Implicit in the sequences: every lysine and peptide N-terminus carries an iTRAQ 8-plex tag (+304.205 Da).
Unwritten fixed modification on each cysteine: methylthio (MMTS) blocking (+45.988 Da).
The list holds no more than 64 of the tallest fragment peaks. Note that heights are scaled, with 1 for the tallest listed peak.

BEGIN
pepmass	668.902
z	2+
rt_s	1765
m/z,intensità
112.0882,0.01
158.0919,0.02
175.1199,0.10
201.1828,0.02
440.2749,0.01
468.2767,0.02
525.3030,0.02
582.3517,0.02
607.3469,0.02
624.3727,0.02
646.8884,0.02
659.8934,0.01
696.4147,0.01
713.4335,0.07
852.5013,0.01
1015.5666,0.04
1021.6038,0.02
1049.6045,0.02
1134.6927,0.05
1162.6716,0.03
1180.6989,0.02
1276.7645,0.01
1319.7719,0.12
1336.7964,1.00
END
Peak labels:
m/z 175.1199: y1 +R
m/z 713.4335: y7
m/z 468.2767: b1 +Y
m/z 624.3727: b2 +R
m/z 1049.6045: b7
m/z 525.3030: b7++
m/z 1162.6716: b8 +L
m/z 158.0919: y1-NH3
m/z 696.4147: y7-NH3
m/z 852.5013: y8-NH3
m/z 607.3469: b2-NH3
m/z 440.2749: a1
m/z 1021.6038: a7
m/z 1134.6927: a8
m/z 659.8934: p-H2O++
m/z 1336.7964: p
m/z 112.0882: R-NH3 immonium
Proposed peptides:
#1 YRPGTVALR: high
Modified residues: only the fixed ones | Intensity explained: 86% | Order not fixed by the main ion series: P3-A7

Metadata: Organism: Homo sapiens. Sample conditions: strain: Calu-3; material: cells. Protease: trypsin. Measured on TripleTOF 5600.